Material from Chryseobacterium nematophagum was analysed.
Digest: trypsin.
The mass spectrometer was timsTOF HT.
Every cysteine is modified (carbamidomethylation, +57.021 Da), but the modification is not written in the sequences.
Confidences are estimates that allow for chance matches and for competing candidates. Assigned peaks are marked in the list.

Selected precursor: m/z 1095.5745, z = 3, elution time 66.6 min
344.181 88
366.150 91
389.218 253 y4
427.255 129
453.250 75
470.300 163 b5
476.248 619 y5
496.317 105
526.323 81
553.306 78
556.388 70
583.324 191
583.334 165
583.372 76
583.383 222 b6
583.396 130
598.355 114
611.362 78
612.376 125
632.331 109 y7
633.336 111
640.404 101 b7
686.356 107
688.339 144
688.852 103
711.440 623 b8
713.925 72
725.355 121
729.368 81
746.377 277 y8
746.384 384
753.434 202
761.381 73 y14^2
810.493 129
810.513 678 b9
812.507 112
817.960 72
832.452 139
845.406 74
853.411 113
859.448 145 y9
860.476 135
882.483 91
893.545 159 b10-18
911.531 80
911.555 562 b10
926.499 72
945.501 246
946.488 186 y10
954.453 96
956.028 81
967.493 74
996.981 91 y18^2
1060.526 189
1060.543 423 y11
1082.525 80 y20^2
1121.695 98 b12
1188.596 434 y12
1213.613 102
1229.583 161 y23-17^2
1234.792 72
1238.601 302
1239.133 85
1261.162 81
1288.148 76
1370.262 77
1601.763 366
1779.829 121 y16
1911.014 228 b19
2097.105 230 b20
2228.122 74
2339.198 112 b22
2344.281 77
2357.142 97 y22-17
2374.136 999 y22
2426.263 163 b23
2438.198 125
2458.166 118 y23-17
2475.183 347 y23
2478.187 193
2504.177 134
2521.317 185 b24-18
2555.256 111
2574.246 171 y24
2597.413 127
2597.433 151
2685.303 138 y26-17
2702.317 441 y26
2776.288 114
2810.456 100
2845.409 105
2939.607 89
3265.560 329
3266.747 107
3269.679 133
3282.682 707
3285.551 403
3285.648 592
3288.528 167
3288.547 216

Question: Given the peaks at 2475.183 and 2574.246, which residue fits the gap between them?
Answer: Gap 99.063: valine (V), residue mass 99.068.

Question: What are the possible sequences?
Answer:
#1 VVITGLGAVTPLGNNVEEFWQNSINGVSGANK [99%]